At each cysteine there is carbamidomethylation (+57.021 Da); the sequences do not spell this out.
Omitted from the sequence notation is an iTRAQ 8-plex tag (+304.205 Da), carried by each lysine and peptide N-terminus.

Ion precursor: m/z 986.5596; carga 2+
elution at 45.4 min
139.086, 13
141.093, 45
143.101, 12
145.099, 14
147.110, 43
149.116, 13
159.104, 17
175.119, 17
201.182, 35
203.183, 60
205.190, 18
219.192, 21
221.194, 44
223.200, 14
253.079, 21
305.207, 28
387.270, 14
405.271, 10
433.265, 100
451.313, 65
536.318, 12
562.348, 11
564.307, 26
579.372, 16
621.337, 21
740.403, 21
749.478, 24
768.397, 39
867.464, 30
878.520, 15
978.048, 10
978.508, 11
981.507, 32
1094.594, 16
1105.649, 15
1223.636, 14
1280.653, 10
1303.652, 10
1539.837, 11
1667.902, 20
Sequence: QMGFVNIEGLQK - 99%
Error: -1.3 ppm
Explained intensity: 51%
Protein match: Carboxypeptidase (C7M84_002022, A0A423TS39)
Position in protein: 107-118
Protein's organism: Penaeus vannamei
Observed mass: 1971.105 Da
Peptide ends: one end was not made by the enzyme
Stretches of unproven order: none
Peak assignments: {"405.271": "a1+", "433.265": "b1+", "451.313": "y1+", "536.318": "a2+", "562.348": "y2-NH3+", "564.307": "b2+", "579.372": "y2+", "621.337": "b3+", "740.403": "a4+", "749.478": "y4+", "768.397": "b4+", "867.464": "b5+", "878.520": "y5+", "978.048": "parent-NH3++", "981.507": "b6+", "1094.594": "b7+", "1105.649": "y7+", "1223.636": "b8+", "1280.653": "b9+", "1539.837": "y11+"}

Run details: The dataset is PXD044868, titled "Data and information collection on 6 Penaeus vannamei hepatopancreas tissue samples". Sample: Penaeus vannamei. Sample details: material: hepatopancreas; treatment: white spot syndrome virus infection; time: 12 h post infection. The digestion used trypsin. Source instrument: Q Exactive HF.